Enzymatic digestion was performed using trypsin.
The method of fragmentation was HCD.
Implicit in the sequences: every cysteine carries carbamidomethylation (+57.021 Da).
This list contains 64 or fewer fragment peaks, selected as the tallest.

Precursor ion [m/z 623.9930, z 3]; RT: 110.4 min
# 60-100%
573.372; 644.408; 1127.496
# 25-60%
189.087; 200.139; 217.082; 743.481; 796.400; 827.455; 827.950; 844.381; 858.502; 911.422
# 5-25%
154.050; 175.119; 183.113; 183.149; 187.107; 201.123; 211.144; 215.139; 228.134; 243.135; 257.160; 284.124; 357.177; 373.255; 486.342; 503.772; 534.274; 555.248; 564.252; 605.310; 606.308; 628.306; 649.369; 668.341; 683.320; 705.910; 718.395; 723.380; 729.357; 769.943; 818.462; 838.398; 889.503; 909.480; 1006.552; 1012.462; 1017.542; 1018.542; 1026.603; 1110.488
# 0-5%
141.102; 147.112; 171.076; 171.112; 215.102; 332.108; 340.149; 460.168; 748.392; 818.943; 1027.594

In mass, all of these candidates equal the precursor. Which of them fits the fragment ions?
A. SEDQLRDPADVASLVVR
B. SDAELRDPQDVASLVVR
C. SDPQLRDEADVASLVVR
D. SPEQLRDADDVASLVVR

Answer: A
Counting the matched b and y ions gives 20 for A, 10 for B, 10 for C and 10 for D.

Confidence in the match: 0.99
Peak labels:
171.112,int. VA
175.119,y1
183.113,int. SL-H2O
187.107,int. DV-CO
189.087,a2
201.123,int. SL
215.102,int. DV
217.082,b2
257.160,y2-NH3
284.124,int. DPA
332.108,b3
373.255,y3
460.168,b4
486.342,y4
555.248,b5-H2O
564.252,b10++
573.372,y5
644.408,y6
649.369,y12++
705.910,y13++
729.357,b6
743.481,y7
769.943,y14++
818.943,y15-NH3++
827.455,y15++
827.950,y15++ isotope
844.381,b7
858.502,y8
1012.462,b9
1026.603,y10
1110.488,b10-NH3
1127.496,b10
Likely interfering peptide: NIEAVLAAANMK/2 at m/z 622.84, with y1 147.112, b2 228.134, b3 357.177, y5 534.274, y6 605.310, y7 718.395, y10 1017.542